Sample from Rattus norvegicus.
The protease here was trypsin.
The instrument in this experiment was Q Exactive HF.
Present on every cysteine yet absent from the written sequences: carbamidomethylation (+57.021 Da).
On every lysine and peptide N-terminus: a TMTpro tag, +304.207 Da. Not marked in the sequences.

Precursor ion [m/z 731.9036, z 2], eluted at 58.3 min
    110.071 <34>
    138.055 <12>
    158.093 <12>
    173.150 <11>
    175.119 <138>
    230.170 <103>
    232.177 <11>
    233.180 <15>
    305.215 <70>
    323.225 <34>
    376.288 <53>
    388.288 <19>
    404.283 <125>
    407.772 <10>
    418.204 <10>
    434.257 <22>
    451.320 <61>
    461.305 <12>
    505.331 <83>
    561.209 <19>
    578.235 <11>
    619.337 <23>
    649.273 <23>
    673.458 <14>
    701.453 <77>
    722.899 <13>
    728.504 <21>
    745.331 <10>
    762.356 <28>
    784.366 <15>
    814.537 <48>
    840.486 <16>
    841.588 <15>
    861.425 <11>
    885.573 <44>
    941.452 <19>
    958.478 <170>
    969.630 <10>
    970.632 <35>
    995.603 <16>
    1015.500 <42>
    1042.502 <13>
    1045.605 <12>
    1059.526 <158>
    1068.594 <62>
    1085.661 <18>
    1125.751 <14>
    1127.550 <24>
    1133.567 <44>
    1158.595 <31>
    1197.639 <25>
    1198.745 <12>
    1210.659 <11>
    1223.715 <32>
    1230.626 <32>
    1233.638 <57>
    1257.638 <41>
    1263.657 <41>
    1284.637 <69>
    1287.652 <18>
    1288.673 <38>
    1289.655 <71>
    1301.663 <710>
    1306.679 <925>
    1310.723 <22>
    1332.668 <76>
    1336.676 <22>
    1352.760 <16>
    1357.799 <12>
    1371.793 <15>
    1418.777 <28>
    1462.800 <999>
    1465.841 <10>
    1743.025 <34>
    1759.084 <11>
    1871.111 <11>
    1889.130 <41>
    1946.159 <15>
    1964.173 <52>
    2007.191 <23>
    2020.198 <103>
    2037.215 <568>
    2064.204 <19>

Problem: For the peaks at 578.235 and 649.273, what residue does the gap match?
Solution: The residue mass of alanine (A) is 71.037, which matches the gap of 71.038.

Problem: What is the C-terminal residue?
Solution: R (arginine).

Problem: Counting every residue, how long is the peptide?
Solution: Its length is 10 residues.

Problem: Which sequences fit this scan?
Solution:
1. VTPVLACQDR | 99%

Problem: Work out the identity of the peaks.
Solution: y1-NH3 at 158.093, y1 at 175.119, whole tag at 305.215, a1 at 376.288, b1 at 404.283, y3 at 418.204, b2 at 505.331, y4-NH3 at 561.209, y4 at 578.235, y5 at 649.273, a4 at 673.458, b4 at 701.453, precursor-H2O^2 at 722.899, y6-NH3 at 745.331, y6 at 762.356, b5 at 814.537, y7 at 861.425, b6 at 885.573, y8-NH3 at 941.452, y8 at 958.478, y9-NH3 at 1042.502, b7 at 1045.605, y9 at 1059.526, precursor at 1462.800

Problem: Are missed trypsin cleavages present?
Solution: Zero missed sites.